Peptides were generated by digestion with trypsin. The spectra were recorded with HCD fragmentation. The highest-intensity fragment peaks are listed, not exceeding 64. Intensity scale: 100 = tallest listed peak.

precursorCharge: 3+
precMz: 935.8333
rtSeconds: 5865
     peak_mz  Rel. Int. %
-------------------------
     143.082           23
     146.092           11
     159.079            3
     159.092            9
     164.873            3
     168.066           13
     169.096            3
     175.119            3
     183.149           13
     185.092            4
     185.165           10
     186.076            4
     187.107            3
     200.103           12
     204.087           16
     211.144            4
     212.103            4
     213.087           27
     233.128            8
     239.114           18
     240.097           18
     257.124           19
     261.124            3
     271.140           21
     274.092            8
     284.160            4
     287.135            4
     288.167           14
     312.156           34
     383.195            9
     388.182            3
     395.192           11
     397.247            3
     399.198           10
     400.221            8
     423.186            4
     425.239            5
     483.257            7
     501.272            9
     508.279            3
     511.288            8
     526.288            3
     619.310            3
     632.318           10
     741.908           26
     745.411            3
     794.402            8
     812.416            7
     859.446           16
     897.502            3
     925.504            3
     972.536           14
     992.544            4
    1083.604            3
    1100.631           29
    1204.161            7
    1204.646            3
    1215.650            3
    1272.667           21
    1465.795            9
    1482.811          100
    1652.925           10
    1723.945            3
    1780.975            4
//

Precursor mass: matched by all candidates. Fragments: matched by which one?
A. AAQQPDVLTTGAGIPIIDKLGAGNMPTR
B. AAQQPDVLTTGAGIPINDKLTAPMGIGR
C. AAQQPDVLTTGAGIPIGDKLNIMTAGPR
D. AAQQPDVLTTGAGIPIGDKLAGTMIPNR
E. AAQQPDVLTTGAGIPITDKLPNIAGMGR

The answer is C. The b and y ion matches total 11 for A, 11 for B, 18 for C, 15 for D and 11 for E.

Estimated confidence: 99%
Interpreted peaks:
b2	143.082
y1	175.119
internal-IP-28	183.149
internal-PD-28	185.092
internal-AQ	200.103
internal-IP	211.144
internal-PD	213.087
internal-QQ	257.124
b3	271.140
internal-TGAG	287.135
internal-PDV	312.156
internal-PIGD	383.195
b4	399.198
internal-PDVL	425.239
y5	501.272
internal-PIGDK	511.288
internal-PDVLT	526.288
y6	632.318
y14(2+)	741.908
y7	745.411
y8	859.446
y9	972.536
y10-17	1083.604
y10	1100.631
y24(2+)	1204.161
y11	1215.650
y12	1272.667
y14-17	1465.795
y14	1482.811
y16	1652.925
y17	1723.945
y18	1780.975